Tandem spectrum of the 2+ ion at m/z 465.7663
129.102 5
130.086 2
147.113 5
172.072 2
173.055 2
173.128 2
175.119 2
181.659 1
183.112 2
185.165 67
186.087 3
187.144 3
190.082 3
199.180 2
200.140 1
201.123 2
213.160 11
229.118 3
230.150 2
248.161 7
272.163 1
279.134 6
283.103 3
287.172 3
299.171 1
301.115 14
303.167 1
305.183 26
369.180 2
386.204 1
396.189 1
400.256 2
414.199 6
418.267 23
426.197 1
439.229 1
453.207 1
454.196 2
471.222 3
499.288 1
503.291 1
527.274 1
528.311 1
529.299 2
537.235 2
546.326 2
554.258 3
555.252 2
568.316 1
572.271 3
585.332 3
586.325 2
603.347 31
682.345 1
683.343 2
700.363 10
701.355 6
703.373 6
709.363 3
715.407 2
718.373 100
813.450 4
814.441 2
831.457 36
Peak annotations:
m/z 129.10: y1-H2O+
m/z 130.09: y1-NH3+
m/z 147.11: y1+
m/z 173.06: int DG
m/z 185.17: a2+
m/z 186.09: int GQ
m/z 201.12: y4-NH3++
m/z 213.16: b2+
m/z 229.12: int LD
m/z 230.15: y2-H2O+
m/z 248.16: y2+
m/z 272.16: int LGT
m/z 287.17: y3-H2O+
m/z 299.17: int GQL
m/z 301.12: int DGQ
m/z 305.18: y3+
m/z 400.26: y4-H2O+
m/z 414.20: int LDGQ
m/z 418.27: y4+
m/z 528.31: y5-H2O+
m/z 529.30: y5-NH3+
m/z 546.33: y5+
m/z 585.33: y6-H2O+
m/z 586.33: y6-NH3+
m/z 603.35: y6+
m/z 700.36: y7-H2O+
m/z 718.37: y7+
m/z 813.45: y8-H2O+
m/z 831.46: y8+
Top candidate: VLDGQLGTK, 0.99
Modified residues: none; Mass error: -0.2 ppm; Intensity explained: 84%; Bond coverage: 8 of 8; Protein: Probable conserved ATP-binding protein ABC transporter (Rv3197, O53343); Residues the ladder does not order: none

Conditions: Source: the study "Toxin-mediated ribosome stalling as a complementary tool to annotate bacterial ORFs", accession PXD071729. Sample species: Mycobacterium tuberculosis H37Rv. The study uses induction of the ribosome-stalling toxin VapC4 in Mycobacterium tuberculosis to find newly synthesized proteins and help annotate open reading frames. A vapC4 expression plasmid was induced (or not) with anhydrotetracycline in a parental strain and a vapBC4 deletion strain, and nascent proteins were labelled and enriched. Protease for the digest: trypsin. Source instrument: Orbitrap Eclipse.